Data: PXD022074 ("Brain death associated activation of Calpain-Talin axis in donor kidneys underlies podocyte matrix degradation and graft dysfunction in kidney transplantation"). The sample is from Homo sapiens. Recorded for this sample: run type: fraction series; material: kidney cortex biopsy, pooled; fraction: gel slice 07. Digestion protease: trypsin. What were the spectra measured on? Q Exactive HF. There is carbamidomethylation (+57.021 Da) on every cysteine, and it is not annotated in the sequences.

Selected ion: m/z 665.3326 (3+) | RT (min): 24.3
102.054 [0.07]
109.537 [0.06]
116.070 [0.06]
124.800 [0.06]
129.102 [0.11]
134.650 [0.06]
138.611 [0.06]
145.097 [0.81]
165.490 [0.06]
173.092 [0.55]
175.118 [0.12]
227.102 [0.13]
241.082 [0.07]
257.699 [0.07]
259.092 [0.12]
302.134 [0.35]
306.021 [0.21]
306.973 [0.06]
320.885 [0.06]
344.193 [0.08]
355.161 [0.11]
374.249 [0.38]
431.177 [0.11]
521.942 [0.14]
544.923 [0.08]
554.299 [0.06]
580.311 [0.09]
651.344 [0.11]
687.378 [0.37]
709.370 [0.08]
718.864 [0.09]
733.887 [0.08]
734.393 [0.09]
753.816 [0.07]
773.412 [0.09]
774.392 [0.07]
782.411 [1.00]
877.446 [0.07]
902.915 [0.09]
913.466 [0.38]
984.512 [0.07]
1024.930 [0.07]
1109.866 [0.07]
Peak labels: 374.25 [y3] | 687.38 [y6] | 344.19 [y6²⁺] | 913.47 [y8] | 984.51 [y9] | 733.89 [y13²⁺] | 782.41 [y14²⁺] | 173.09 [b2] | 302.13 [b3] | 431.18 [b4] | 129.10 [y1-H2O] | 773.41 [y14-H2O²⁺] | 145.10 [a2] | 227.10 [internal EP] | 241.08 [internal EE-H2O] | 259.09 [internal EE] | 355.16 [internal PQE] | 580.31 [internal PPQEK] | 651.34 [internal PPQEKA] | 102.05 [immonium E] | 734.39 [y13²⁺ iso1]
Best match: TAEEPPQEKAPEPTDARK - good
Elemental formula: C84H136N24O32; Precursor mass error: +0.4 ppm; Share of listed intensity explained: 74%; Bonds covered: 8 of 17; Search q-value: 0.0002; Protein's organism: Homo sapiens; Measured neutral mass: 1992.976 Da; Residues whose order the peaks leave open: T1-A2, P6-K9, P11-E12, P13-D15, A16-K18